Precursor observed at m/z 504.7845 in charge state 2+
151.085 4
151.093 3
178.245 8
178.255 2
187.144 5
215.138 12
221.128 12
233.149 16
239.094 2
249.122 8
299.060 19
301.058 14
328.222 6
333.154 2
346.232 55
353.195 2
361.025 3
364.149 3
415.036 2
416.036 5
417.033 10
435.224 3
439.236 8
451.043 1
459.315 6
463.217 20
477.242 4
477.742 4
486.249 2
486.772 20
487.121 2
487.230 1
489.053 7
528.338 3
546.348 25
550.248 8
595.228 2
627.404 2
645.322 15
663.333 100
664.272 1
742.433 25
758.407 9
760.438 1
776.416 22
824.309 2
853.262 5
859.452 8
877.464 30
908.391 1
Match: TFDVSILTI (low, 50%); TFDVSLLTI (low, 50%)
The I/L forms fit the peaks equally well.
Observed mass: 1007.554 Da
Peak identities, taking the likeliest candidate: 215.138 (y2-H2O), 221.128 (a2), 233.149 (y2), 249.122 (b2), 328.222 (y3-H2O), 346.232 (y3), 364.149 (b3), 435.224 (a4), 459.315 (y4), 463.217 (b4), 528.338 (y5-H2O), 546.348 (y5), 550.248 (b5), 627.404 (y6-H2O), 645.322 (b6-H2O), 663.333 (b6), 742.433 (y7-H2O), 758.407 (b7-H2O), 760.438 (y7), 776.416 (b7), 859.452 (b8-H2O), 877.464 (b8)

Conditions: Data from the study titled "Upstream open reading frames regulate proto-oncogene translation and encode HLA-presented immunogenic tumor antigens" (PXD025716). Sample species: Homo sapiens. Experimental condition: material: CD34-enriched hematopoietic progenitor cells from mobilized blood; clinical group: benign (no hematological malignancy); extract: HLA class I peptides (W6/32 immunoaffinity); method: nano-LC-MS/MS, Orbitrap Fusion Lumos, CID, positive. Digestion: none; peptides measured without protease treatment. Dissociation method: CID.